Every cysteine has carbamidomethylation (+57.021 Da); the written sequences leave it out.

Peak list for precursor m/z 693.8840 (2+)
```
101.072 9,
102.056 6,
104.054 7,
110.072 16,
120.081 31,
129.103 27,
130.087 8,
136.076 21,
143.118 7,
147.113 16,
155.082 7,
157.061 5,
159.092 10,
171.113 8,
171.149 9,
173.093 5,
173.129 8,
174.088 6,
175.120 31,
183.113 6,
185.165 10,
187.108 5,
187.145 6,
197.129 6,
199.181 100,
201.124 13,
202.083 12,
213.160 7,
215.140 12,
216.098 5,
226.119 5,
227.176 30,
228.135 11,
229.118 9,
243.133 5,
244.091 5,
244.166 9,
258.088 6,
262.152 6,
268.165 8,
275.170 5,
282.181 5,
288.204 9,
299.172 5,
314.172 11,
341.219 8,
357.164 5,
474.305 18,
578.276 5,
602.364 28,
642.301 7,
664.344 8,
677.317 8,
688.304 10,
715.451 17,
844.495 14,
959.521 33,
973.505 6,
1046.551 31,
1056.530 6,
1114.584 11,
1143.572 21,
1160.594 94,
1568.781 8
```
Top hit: LINSS(fo)EIQSVLR
Probability correct: 90%
Modifications: formylation on S5
Explained intensity: 59%
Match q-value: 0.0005
From protein: Large ribosomal subunit protein uL4 C-terminal domain-containing protein (SMACR_02606, A0A8S9A057)
Residues: 288-299
Stretches of unproven order: S9-V10
Fragment matches: 101.072 -> imm(Q), 102.056 -> imm(E), 174.088 -> internal NS-28, 175.120 -> y1, 185.165 -> internal VL-28, 187.108 -> internal SV, 199.181 -> a2, 202.083 -> internal NS, 213.160 -> internal VL, 215.140 -> internal EI-28, 216.098 -> internal QS, 227.176 -> b2, 228.135 -> internal IN, 243.133 -> internal EI, 288.204 -> y2, 341.219 -> b3, 474.305 -> y4, 602.364 -> y5, 715.451 -> y6, 844.495 -> y7, 959.521 -> y8, 1046.551 -> y9, 1143.572 -> y10-17, 1160.594 -> y10

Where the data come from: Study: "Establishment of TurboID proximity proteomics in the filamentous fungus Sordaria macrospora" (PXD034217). Taxonomy: Sordaria macrospora. Sample details: material: mycelium; medium: Sordaria Westergaard's medium with 50 nM biotin and 40 mg/L arginine; time: 4 days growth; treatment: biotin boost 10 µM, 30 min; extract: biotin affinity purification (Strep-Tactin). Proteolysis was carried out with trypsin. The mass spectrometer used for acquisition was Q Exactive HF. Peaks come from MaxQuant's processed lists, in which most multiply charged fragments are given as 1+.